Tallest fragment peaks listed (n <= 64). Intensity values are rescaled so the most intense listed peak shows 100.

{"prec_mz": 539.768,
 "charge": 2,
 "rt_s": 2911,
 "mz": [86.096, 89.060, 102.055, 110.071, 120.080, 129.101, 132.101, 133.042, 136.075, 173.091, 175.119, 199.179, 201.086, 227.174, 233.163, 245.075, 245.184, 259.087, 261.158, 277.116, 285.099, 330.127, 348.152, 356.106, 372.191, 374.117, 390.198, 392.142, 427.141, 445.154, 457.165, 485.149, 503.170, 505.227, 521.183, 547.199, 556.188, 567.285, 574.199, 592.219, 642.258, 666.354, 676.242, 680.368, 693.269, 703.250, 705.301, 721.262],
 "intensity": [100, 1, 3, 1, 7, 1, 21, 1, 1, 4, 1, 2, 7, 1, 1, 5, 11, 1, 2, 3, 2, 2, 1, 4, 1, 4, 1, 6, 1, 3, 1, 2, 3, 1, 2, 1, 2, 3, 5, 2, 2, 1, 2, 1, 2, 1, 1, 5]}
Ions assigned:
m/z 86.096: L/I immonium
m/z 132.101: y1
m/z 245.184: y2
m/z 120.080: F immonium
m/z 201.086: b2
m/z 392.142: DEF internal
m/z 721.262: b6
m/z 574.199: b5
m/z 245.075: ED internal
m/z 173.091: a2
m/z 374.117: EED internal
m/z 356.106: EED-H2O internal
m/z 277.116: EF internal
m/z 445.154: b4
m/z 102.055: E immonium
m/z 330.127: b3
m/z 521.183: EDEF internal
m/z 261.158: FI internal
m/z 693.269: a6
m/z 556.188: b5-H2O
m/z 703.250: b6-H2O
m/z 427.141: b4-H2O
m/z 233.163: FI-CO internal
m/z 372.191: EFI-H2O internal
m/z 227.174: y2-H2O
m/z 390.198: EFI internal
m/z 505.227: DEFI internal
Call: AEEDEFIIL (confidence 99%)
Chemical formula: C49H75N9O18 | Explained intensity: 87% | Bonds covered: 7 of 8 | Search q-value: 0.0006 | Protein: Protein phosphatase 1B (PPM1B, O75688) | Termini: one end was not made by the enzyme | Stretches of unproven order: A1-E2

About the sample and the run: Derived from Homo sapiens. Sample conditions: strain: HepG2; material: cell lysate; genotype: stable expression of FLAG-tagged CAD; treatment: pull-down with bait FLAG-CAD; extract: anti-FLAG M2 affinity purification, on-bead tryptic digest. Protein digestion was performed with trypsin. The instrument was Q Exactive, and the fragmentation method was HCD.